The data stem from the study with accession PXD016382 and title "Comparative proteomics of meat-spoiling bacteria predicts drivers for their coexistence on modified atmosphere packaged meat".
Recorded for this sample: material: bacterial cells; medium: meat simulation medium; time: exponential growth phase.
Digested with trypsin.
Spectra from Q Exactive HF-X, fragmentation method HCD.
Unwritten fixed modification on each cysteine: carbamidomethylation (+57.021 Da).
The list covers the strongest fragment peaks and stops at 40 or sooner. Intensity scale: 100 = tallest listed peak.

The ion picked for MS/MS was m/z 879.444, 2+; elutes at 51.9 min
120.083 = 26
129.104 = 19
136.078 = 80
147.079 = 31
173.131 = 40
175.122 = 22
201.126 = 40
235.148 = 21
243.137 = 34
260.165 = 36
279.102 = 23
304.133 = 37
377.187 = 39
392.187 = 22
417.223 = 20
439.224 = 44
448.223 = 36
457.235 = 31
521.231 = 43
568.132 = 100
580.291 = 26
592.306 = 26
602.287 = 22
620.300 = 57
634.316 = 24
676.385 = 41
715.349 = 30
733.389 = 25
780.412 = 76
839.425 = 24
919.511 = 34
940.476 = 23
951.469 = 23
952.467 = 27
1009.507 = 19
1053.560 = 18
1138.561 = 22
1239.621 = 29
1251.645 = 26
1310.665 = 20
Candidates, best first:
#1 (+43.01)-GLYAAGELTGGLHGENR [0.35]
Neutral mass: 1756.873 Da
Ions assigned:
136.078 imm. Y
175.122 y1
377.187 b3
448.223 b4
839.425 y8
940.476 y9
1053.560 y10
1239.621 y12
1310.665 y13